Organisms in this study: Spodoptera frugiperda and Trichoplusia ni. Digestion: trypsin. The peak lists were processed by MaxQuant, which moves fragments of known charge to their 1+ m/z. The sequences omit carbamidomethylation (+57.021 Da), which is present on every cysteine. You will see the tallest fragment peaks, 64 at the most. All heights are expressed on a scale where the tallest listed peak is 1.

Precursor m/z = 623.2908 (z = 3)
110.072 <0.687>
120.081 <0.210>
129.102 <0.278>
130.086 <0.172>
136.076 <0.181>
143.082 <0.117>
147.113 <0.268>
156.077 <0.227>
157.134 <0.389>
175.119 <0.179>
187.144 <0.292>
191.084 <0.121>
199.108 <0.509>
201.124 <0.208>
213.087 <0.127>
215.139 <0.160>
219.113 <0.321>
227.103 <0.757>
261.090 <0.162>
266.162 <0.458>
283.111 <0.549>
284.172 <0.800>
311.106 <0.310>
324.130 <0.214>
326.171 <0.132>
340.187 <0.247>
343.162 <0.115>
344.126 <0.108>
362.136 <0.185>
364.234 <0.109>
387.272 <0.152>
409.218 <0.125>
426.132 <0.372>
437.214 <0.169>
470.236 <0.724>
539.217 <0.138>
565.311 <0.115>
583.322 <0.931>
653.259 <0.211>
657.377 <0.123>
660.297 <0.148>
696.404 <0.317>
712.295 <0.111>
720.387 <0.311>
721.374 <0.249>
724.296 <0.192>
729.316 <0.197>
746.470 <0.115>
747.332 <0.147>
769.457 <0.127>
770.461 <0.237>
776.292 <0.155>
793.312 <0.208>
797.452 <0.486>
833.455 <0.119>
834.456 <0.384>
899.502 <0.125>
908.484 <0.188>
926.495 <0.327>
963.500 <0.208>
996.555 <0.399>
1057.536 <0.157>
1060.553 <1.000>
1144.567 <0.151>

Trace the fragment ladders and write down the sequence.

Charge 3+ and m/z 623.2908 put the neutral mass of the precursor at 1866.851 Da.

y series, C-terminal residue first, counted from water plus a proton (19.018):
y1 147.113: +128.095 = K
y2 284.172: +137.059 = H
y? 470.236: +186.064 = a mass that would fit W, or A + D, or E + G
y? 583.322: +113.086 = L/I
y? 696.404: +113.082 = L/I
y? 797.452: +101.048 = T
y? 926.495: +129.043 = E
y? 1057.536: +131.041 = M
y? 1144.567: +87.031 = S
The last y ion falls 723.29 short of MH+, which corresponds to an open gap

For the b series, read from the N-terminus and start from a proton (1.007):
b2 311.106: +310.099 = a mass that would fit M(+15.99) + Y
b3 426.132: +115.026 = D
b4 539.217: +113.085 = L/I
b5 653.259: +114.042 = N
b6 724.296: +71.037 = A

Reading, N- to C-terminus: [310.099 Da]DLNASMETLL[186.064 Da]HK (unresolved stretches are given as masses). Each L may be isoleucine.

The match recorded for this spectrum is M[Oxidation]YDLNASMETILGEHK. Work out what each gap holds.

The gap of 310.099 is M[Oxidation]Y, calculated 310.099.
The gap of 186.064 is GE, calculated 186.064.
Its calculated mass is 1866.849 Da, and the precursor gives 1866.851.

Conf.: very high
Annotated peaks: 147.113 -> y1, 284.172 -> y2, 470.236 -> y4, 583.322 -> y5, 696.404 -> y6, 797.452 -> y7, 926.495 -> y8, 1057.536 -> y9, 1144.567 -> y10, 311.106 -> b2, 426.132 -> b3, 539.217 -> b4, 653.259 -> b5, 724.296 -> b6, 129.102 -> y1-H2O, 130.086 -> y1-NH3, 266.162 -> y2-H2O, 565.311 -> y5-H2O, 908.484 -> y8-H2O, 362.136 -> b3-CH4SO, 660.297 -> b6-CH4SO, 747.332 -> b7-CH4SO, 793.312 -> b7-H2O, 283.111 -> a2, 187.144 -> int(TI-CO), 215.139 -> int(TI), 261.090 -> int(ME), 324.130 -> int(GEH), 343.162 -> int(DLN), 437.214 -> int(LGEH), 110.072 -> imm H, 136.076 -> imm Y